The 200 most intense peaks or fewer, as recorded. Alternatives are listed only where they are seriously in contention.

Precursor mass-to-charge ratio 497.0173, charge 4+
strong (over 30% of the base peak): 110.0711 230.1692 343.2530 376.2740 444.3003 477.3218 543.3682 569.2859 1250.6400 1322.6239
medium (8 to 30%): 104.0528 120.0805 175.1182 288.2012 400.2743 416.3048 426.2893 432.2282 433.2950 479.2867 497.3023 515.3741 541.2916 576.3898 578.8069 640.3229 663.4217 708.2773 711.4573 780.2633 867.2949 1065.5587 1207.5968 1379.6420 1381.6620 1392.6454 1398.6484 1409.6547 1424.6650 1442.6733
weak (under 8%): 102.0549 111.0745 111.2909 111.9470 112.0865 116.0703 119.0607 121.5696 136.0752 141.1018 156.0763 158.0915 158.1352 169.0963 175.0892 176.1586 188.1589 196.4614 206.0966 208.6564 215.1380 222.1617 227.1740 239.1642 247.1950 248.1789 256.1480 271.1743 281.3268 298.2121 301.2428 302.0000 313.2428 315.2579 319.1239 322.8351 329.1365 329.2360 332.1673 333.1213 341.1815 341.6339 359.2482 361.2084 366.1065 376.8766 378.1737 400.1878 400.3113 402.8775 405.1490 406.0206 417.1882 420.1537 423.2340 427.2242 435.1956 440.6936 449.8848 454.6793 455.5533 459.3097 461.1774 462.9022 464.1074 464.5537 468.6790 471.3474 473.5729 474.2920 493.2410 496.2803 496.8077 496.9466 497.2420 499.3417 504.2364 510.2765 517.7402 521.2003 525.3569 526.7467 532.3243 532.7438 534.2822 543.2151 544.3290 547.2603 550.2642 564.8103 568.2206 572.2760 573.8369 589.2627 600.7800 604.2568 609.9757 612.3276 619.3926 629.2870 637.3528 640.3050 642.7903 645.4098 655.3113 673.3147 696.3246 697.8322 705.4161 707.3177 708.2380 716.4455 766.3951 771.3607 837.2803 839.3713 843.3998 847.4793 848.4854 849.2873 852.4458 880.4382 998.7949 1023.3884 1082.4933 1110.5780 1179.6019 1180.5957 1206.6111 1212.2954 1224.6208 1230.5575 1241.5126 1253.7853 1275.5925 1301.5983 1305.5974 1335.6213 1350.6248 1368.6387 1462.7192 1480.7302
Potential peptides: {"(+229.16)-LTVPAMNVNDSVTK(+229.16) + a calcium ion in place of two protons (+37.947 Da) (site open)": "90%"}
Species: Nematostella vectensis | Neutral mass: 1984.040 Da
Ion assignments: 104.0528 immonium M; 141.1018 internal PA-CO; 169.0963 internal PA; 230.1692 cleaved tag; 239.1642 y2 2+; 315.2579 a1; 343.2530 b1; 359.2482 y1-NH3; 376.2740 y1; 400.1878 y5-NH3 2+; 416.3048 a2; 426.2893 b2-H2O; 444.3003 b2; 459.3097 y2-H2O; 477.3218 y2; 515.3741 a3; 525.3569 b3-H2O; 543.3682 b3; 572.2760 y8 2+; 576.3898 y3; 629.2870 y9-NH3 2+; 645.4098 y4-H2O; 663.4217 y4; 673.3147 y10 2+; 711.4573 b5; 1305.5974 b10-NH3; 1322.6239 b10; 1381.6620 a11; 1409.6547 b11; 1424.6650 y11-H2O; 1442.6733 y11

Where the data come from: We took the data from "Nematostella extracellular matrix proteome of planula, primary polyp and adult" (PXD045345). The sample was taken from Nematostella vectensis. Experimental condition: material: decellularized mesoglea (extracellular matrix). Proteolysis was carried out with trypsin. Instrument = Q Exactive.